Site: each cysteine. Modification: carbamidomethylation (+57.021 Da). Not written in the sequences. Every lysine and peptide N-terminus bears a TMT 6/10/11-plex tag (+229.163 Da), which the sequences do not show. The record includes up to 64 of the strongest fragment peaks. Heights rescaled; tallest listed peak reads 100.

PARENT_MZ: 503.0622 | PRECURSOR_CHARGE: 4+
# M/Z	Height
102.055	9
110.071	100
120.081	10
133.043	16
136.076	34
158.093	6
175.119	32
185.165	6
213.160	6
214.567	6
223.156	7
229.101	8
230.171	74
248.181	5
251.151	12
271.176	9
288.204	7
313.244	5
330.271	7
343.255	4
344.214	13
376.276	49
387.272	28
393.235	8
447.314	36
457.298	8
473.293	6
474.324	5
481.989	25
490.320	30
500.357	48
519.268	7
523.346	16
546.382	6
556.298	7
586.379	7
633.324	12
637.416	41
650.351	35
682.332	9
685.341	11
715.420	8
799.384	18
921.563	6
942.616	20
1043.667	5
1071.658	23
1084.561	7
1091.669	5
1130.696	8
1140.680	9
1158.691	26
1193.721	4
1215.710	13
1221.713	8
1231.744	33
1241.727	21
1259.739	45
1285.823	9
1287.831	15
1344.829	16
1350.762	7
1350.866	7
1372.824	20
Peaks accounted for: 175.119 y1 +R, 288.204 y2 +L, 387.272 y3 +V, 500.357 y4 +L, 637.416 y5 +H, 344.214 b1 +N, 457.298 b2 +I, 942.616 b4 +QK, 1071.658 b5 +E, 1158.691 b6 +S, 1259.739 b7 +T, 1372.824 b8 +L, 158.093 y1-NH3, 271.176 y2-NH3, 1140.680 b6-H2O, 1241.727 b7-H2O, 1043.667 a5, 1130.696 a6, 1231.744 a7, 1344.829 a8, 185.165 int. LV-CO, 213.160 int. LV, 223.156 int. LH-CO, 251.151 int. LH, 102.055 imm. E, 110.071 imm. H, 230.171 tag ion
Candidate peptides: {"NIQKESTLHLVLR": 0.99}
Modifications: only the fixed ones
Formula: C84[13C]8H159N23[15N]2O24
Monoisotopic mass: 2008.2199 Da
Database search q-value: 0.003
Measured neutral mass: 2008.220 Da
Cleavage: one end was not made by the enzyme
Order taken from the database: Q3-K4

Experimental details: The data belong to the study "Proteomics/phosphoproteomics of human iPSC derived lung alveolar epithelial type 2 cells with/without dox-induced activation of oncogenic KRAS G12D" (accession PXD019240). The specimen is from Homo sapiens. Recorded for this sample: strain: iPSC line with NKX2-1 GFP and SFTPC tdTomato reporters; material: iPSC-derived alveolar epithelial type 2 cells; genotype: doxycycline-inducible KRAS G12D in AAVS1; extract: whole proteome; tmt mix: doxycycline vs vehicle. The protease here was trypsin. Acquisition was done on Q Exactive HF-X. Where isotope peaks gave a fragment's charge, it was converted to its singly charged m/z.